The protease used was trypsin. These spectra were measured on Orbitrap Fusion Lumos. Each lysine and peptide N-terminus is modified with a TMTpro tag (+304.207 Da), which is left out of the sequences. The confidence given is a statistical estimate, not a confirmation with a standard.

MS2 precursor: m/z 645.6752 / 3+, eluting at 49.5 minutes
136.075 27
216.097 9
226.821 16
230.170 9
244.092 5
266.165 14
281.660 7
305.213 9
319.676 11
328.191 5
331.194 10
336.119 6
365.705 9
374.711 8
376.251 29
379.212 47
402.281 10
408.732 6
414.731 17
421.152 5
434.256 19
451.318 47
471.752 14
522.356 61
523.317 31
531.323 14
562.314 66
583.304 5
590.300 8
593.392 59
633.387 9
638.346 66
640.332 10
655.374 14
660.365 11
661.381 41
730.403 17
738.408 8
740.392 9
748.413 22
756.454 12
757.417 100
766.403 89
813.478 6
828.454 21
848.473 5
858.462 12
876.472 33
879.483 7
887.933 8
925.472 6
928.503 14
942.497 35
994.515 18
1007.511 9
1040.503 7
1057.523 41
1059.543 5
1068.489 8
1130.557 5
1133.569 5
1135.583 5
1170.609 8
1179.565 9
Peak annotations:
136.075 → imm. Y
305.213 → cleaved tag
336.119 → internal N(deam)GY
434.256 → b1
451.318 → y1
522.356 → y2
562.314 → b2
593.392 → y3
633.387 → a3
661.381 → b3
730.403 → b4-H2O
748.413 → b4
756.454 → y4
813.478 → y5
848.473 → a5
858.462 → b5-H2O
876.472 → b5
928.503 → y6
1007.511 → b6
1059.543 → y7
1179.565 → b8
Leading candidate: EQVSQMN(deam)GYAAK - almost certain
Precursor mass error: -1.4 ppm
Share of listed intensity explained: 39%
Bonds covered: 11 of 11
Source protein: Uncharacterized protein (Bd2035, Q6MLH5)
Position in protein: 132-143